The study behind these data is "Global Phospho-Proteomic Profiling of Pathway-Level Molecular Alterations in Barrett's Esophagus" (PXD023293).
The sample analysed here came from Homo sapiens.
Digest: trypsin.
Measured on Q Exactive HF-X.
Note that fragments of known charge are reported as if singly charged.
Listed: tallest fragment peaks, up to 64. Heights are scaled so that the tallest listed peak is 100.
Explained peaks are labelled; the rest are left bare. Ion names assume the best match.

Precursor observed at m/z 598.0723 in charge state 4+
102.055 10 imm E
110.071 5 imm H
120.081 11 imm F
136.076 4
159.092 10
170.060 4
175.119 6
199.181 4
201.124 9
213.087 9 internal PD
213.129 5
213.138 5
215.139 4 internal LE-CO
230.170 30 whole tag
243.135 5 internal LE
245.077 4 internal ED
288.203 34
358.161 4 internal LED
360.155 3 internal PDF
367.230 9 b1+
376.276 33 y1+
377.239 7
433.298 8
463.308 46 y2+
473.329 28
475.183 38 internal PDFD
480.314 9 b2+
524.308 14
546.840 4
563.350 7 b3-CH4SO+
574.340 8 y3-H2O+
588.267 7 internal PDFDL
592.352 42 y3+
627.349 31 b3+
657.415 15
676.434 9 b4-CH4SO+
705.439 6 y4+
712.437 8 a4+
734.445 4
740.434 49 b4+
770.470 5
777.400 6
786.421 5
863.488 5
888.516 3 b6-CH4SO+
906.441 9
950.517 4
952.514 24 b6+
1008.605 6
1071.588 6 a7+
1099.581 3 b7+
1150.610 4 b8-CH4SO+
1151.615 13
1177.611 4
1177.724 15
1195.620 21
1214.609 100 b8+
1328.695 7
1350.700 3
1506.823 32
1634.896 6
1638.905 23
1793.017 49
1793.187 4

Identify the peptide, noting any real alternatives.
[TMT6plex]-HLM[Oxidation]LPDFDLLEDIESK[TMT6plex]
Confidence: high